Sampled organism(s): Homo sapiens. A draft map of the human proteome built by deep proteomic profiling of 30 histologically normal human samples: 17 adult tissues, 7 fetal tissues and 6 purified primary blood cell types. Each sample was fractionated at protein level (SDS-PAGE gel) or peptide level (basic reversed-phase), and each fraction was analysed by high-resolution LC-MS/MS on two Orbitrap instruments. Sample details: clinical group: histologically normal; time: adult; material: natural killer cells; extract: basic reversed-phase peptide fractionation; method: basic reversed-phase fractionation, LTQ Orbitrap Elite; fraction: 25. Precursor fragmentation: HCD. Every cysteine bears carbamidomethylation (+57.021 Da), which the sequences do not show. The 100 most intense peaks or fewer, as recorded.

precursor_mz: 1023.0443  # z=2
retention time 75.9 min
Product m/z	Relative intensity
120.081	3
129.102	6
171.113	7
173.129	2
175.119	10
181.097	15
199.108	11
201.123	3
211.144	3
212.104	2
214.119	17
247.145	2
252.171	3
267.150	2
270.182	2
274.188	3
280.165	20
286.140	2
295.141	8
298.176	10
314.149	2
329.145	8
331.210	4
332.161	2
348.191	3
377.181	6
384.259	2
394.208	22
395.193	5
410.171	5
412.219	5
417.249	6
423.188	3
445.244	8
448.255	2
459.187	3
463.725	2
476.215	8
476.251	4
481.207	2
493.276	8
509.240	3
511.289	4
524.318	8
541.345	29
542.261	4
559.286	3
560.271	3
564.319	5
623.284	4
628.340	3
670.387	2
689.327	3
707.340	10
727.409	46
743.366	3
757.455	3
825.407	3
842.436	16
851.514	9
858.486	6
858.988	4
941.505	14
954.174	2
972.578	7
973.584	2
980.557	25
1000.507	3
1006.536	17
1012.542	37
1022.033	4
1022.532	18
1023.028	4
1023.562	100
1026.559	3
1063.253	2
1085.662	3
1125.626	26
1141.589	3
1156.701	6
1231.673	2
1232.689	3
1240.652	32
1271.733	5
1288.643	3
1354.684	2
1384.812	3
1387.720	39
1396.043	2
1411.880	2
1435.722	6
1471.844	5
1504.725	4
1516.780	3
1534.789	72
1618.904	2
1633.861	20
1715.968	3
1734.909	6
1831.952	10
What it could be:
1. VNPTVFFDIAVDGEPLGRV: high, 99%
PTMs: none | Precursor mass error: +5.4 ppm | Share of listed intensity explained: 60% | Cleavages seen: 15 of 18 | Protein: Peptidyl-prolyl cis-trans isomerase A (PPIA, P62937) | Organism: Homo sapiens | Neutral mass: 2044.074 Da | Stretches of unproven order: V1-N2, P15-L16, R18-V19
Fragment assignments:
m/z 120.081: imm. F
m/z 171.113: AV internal
m/z 173.129: TV-28 internal
m/z 181.097: PT-18 internal
m/z 199.108: PT internal
m/z 201.123: TV internal
m/z 211.144: PL internal
m/z 212.104: NP internal
m/z 214.119: b2
m/z 247.145: VF internal
m/z 274.188: y2
m/z 280.165: PTV-18 internal
m/z 286.140: AVD internal
m/z 298.176: PTV internal
m/z 331.210: y3
m/z 348.191: TVF internal
m/z 394.208: b4-18
m/z 395.193: b4-17
m/z 410.171: FFD internal
m/z 412.219: b4
m/z 445.244: PTVF internal
m/z 493.276: b5-18
m/z 509.240: VFFD internal
m/z 511.289: b5
m/z 524.318: y5-17
m/z 541.345: y5
m/z 670.387: y6
m/z 707.340: PTVFFD internal
m/z 727.409: y7
m/z 825.407: y8-17
m/z 842.436: y8
m/z 941.505: y9
m/z 1012.542: y10
m/z 1125.626: y11
m/z 1240.652: y12
m/z 1387.720: y13
m/z 1504.725: b14
m/z 1516.780: y14-18
m/z 1534.789: y14
m/z 1633.861: y15
m/z 1734.909: y16
m/z 1831.952: y17